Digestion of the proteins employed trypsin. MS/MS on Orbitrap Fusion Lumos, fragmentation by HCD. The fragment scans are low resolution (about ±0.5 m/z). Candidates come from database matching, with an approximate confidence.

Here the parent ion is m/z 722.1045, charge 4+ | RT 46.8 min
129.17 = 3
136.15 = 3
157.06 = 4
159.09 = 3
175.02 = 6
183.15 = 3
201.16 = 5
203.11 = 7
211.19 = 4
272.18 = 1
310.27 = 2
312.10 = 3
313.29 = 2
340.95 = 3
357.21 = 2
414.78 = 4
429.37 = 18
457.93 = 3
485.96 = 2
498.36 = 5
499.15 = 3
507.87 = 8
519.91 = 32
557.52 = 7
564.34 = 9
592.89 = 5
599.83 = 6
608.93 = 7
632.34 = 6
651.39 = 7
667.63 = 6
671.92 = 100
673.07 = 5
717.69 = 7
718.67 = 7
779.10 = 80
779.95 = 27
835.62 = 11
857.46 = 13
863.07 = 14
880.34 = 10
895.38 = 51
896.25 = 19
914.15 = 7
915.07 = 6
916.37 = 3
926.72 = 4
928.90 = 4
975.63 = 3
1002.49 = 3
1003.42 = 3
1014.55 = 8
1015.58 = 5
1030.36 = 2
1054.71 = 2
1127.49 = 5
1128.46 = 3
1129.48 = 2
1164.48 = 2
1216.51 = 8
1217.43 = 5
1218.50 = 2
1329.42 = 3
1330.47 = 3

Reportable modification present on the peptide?
Negative.

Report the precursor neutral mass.
That works out to 2884.389 Da: (m/z − 1.00728) × 4.

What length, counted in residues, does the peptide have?
Number of residues: 27.

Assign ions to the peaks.
y6 632.34; y8 857.46; y8++ 429.37; y11 1164.48; y12++ 651.39; y15++ 779.10; y15+++ 519.91; y16++ 835.62; y24+++ 863.07; y25+++ 895.38; b2 203.11; b4 357.21; b6 671.92; b7++ 414.78; b9 1030.36; b11 1216.51; b11++ 608.93; b12 1329.42; b21++ 1127.49; y1-H2O 157.06; parent-H2O++++ 717.69; imm. W 159.09; b6 isotope 673.07; b11 isotope 1217.43

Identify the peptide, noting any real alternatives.
SDPGWERSDSVLPASHGHLPQAGSLER
Conf.: 0.99

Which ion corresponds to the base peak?
That's b6 at m/z 671.92, in other words the first 6 residues (SDPGWE), charge 1+.

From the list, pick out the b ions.
b2, b4, b6, b7, b9, b11, b12 and b21.

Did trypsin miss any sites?
Count: 1. Location: after R7.